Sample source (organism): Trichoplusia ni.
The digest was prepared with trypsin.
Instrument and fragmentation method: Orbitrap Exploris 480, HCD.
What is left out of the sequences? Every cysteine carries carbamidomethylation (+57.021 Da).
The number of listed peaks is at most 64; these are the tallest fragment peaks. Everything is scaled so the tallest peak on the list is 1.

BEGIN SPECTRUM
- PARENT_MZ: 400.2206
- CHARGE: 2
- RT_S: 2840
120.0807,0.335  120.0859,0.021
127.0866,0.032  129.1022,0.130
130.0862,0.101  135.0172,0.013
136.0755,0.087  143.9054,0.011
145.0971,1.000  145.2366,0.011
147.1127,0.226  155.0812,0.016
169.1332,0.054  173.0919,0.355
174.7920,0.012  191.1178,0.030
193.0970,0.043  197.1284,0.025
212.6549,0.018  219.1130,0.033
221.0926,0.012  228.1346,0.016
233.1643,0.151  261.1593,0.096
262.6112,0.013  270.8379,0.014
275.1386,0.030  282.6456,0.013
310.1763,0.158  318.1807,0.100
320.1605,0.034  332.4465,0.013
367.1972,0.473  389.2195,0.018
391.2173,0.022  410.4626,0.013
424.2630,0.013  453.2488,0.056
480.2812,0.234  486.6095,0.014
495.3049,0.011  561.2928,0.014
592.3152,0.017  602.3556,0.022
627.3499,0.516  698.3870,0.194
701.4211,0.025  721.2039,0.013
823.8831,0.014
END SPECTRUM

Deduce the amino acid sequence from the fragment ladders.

A precursor at m/z 400.2206 with charge 2+ means a neutral mass of 798.427 Da.

Take water plus a proton (19.018) as the start and read the y series from the C-terminus:
y1 147.1127: +128.0949 = K
y2 310.1763: +163.0636 = Y
y3 367.1972: +57.0209 = G
y4 480.2812: +113.0840 = L/I
y5 627.3499: +147.0687 = F
y6 698.3870: +71.0371 = A
Subtracting the last y ion from MH+: 101.05 = T

Reading from the N-terminal end, the b series starts at a proton (1.007):
b2 173.0919: +172.0846 = possibly A + T (order not shown)
b3 320.1605: +147.0686 = F

Peptide match TAFIGYK; calc. mass 798.428 Da. Telling L from I takes more than these masses.

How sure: 0.85
Close rivals: TAFLGYK [0.15]
Peaks accounted for for the leading candidate:
145.0971: a2
627.3499: y5
367.1972: y3
173.0919: b2
120.0807: Imm-F
480.2812: y4
147.1127: y1
698.3870: y6
310.1763: y2
233.1643: internal-FI-CO
129.1022: y1-H2O
130.0862: y1-NH3
318.1807: internal-FIG
261.1593: internal-FI
136.0755: Imm-Y
193.0970: internal-GY-CO
320.1605: b3
219.1130: internal-AF
191.1178: internal-AF-CO
391.2173: prec-H2O 2+
389.2195: internal-AFIG
155.0812: b2-H2O
221.0926: internal-GY